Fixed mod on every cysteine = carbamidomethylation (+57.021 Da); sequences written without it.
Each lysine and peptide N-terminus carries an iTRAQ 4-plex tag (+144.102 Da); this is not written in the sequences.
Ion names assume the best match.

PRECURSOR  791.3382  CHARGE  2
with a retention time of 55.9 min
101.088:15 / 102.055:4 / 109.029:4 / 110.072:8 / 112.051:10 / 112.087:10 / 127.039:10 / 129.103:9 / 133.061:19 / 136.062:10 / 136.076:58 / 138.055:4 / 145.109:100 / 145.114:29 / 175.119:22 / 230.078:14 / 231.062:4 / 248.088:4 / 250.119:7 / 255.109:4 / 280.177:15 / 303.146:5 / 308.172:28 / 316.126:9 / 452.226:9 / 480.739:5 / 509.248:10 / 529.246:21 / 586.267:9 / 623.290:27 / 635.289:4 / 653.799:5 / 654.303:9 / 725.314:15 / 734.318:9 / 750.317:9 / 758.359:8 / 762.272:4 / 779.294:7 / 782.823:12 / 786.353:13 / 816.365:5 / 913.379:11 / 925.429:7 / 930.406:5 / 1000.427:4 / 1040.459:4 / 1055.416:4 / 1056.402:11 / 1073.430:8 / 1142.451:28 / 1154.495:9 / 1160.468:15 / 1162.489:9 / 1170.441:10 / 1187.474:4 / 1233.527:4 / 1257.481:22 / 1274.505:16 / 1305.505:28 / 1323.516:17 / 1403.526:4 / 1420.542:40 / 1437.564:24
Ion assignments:
133.061,y1 +N
248.088,y2 +D
1073.430,y8
1187.474,y10 +GG
1274.505,y11 +S
308.172,b1 +Y
452.226,b3 +SG
509.248,b4 +G
623.290,b5 +N
786.353,b6 +Y
529.246,b8++ +RD
586.267,b9++ +N
725.314,b11++ +YD
230.078,y2-H2O
231.062,y2-NH3
779.294,y6-NH3
1055.416,y8-H2O
1056.402,y8-NH3
1170.441,y10-NH3
1257.481,y11-NH3
925.429,b7-NH3
1040.459,b8-NH3
1154.495,b9-NH3
280.177,a1
758.359,a6
782.823,parent-NH3++
316.126,internal SGGN
112.087,imm R-NH3
136.076,imm Y
145.109,cleaved tag
Rank 1: YSGGNYRDNYDN
ID confidence: firm, 99%
Competing matches: -
Chemical formula: C64[13C]3H92N19[15N]O25
Precursor mass error: +0.3 ppm
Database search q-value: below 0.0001
Protein match: RNA-binding protein 3 (Rbm3, O89086)
Location: 142-153
Neutral mass: 1580.662 Da
Order not fixed by the main ion series: R7-D8

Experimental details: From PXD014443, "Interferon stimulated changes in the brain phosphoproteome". Sampled organism(s): Mus musculus. Sample details: material: primary astrocytes; extract: singly phosphorylated peptides; fraction: 2. The protease used was trypsin. Data were collected on Q Exactive.